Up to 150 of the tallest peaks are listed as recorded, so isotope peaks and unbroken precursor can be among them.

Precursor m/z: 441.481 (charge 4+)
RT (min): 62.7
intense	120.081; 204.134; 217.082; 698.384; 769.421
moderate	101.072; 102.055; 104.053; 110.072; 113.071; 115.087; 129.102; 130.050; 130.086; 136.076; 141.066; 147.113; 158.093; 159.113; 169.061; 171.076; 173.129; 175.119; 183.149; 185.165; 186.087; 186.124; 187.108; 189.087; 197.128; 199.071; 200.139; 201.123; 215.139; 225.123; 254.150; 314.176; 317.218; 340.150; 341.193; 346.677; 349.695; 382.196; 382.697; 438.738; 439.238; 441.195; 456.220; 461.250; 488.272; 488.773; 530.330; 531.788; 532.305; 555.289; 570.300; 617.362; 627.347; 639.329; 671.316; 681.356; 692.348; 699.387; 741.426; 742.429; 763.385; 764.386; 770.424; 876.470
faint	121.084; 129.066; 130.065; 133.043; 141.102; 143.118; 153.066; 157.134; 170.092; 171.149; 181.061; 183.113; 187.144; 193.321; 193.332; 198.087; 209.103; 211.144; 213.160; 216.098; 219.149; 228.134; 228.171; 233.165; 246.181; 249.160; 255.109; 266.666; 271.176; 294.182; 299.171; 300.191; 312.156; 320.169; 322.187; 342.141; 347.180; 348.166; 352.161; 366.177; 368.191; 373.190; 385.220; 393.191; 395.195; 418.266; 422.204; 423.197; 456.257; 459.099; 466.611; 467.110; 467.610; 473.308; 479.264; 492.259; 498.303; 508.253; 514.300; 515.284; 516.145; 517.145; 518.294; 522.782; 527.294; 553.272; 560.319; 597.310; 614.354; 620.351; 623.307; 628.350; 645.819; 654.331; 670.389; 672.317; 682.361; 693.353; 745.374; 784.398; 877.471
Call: ANIRN[Deamidated]MSVIAHVDHGK (confident)
Monoisotopic mass: 1761.8944 Da; Intensity explained: 35%; Backbone bonds with an ion: 13 of 15; Protein: Elongation factor 2 (EEF2, P13639); Location: 17-32; Observed mass: 1761.895 Da
Fragment matches: 104.053 immonium M; 110.072 immonium H; 129.102 y1-H2O+; 130.086 y1-NH3+; 147.113 y1+; 158.093 a2+; 169.061 b2-NH3+; 186.087 b2+; 186.124 y2-H2O+; 187.108 y2-NH3+; 204.134 y2+; 271.176 a3+; 299.171 b3+; 300.191 SVI internal; 322.187 IAH internal; 341.193 y3+; 346.677 y6++; 347.180 y6++ M+1; 352.161 HVD internal; 373.190 y7-H2O++; 382.196 y7++; 382.697 y7++ M+1; 385.220 IRN[Deamidated] internal; 423.197 AHVD internal; 438.738 y8++; 439.238 y8++ M+1; 456.220 y4+; 479.264 y9-H2O++; 488.272 y9++; 488.773 y9++ M+1; 522.782 y10-H2O++; 531.788 y10++; 553.272 b5-NH3+; 555.289 y5+; 570.300 b5+; 597.310 y11++; 645.819 y12-H2O++; 692.348 y6+; 693.353 y6+ M+1; 745.374 y7-H2O+; 763.385 y7+; 764.386 y7+ M+1; 876.470 y8+; 877.471 y8+ M+1

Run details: Source organism: Homo sapiens. Sample details: material: saliva; clinical group: healthy; fraction: 3. Protease: trypsin. The data were collected using HCD fragmentation.